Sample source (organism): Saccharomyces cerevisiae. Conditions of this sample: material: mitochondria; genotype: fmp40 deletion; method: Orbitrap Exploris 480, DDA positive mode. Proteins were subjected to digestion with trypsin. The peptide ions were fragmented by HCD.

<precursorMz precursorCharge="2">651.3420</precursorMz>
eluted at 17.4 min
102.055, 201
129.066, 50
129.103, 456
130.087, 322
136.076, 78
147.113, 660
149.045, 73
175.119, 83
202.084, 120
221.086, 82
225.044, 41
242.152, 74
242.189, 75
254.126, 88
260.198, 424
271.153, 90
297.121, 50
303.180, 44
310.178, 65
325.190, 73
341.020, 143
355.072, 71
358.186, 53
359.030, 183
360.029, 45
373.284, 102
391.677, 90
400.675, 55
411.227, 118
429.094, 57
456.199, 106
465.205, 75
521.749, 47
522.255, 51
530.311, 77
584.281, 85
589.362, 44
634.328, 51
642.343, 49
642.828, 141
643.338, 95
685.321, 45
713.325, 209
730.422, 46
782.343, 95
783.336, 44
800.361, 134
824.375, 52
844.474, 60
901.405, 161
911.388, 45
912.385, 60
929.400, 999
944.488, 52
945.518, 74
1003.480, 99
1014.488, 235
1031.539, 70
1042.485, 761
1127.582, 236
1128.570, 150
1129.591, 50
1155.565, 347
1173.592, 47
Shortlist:
1. NRSPEESELLK (confidence 99%)
Monoisotopic mass: 1300.6623 Da
Intensity explained: 74%
Bonds covered: 8 of 10
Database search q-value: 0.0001
Protein: Small ribosomal subunit protein mS26 (PET123, P17558)
Position in protein: 167-177
Species: Saccharomyces cerevisiae
Marked peaks: 102.055 E immonium; 129.103 y(1)-H2O; 130.087 y(1)-NH3; 147.113 y(1); 242.189 y(2)-H2O; 254.126 b(2)-NH3; 260.198 y(2); 271.153 b(2); 358.186 b(3); 373.284 y(3); 391.677 b(7)-H2O 2+; 400.675 b(7) 2+; 456.199 b(8)-H2O 2+; 465.205 b(8) 2+; 521.749 b(9) 2+; 522.255 b(9) 2+ M+1; 584.281 b(5); 589.362 y(5); 642.343 precursor-H2O 2+; 642.828 precursor-NH3 2+; 713.325 b(6); 782.343 b(7)-H2O; 783.336 b(7)-NH3; 800.361 b(7); 901.405 a(8); 911.388 b(8)-H2O; 912.385 b(8)-NH3; 929.400 b(8); 944.488 y(8); 1014.488 y(9)-NH3; 1031.539 y(9); 1042.485 b(9); 1127.582 a(10); 1155.565 b(10)
Likely interfering peptide: ENNTNSINLQR (2+, m/z 651.83): 175.119 y(1); 303.180 y(2); 530.311 y(4); 730.422 y(6); 844.474 y(7); 945.518 y(8)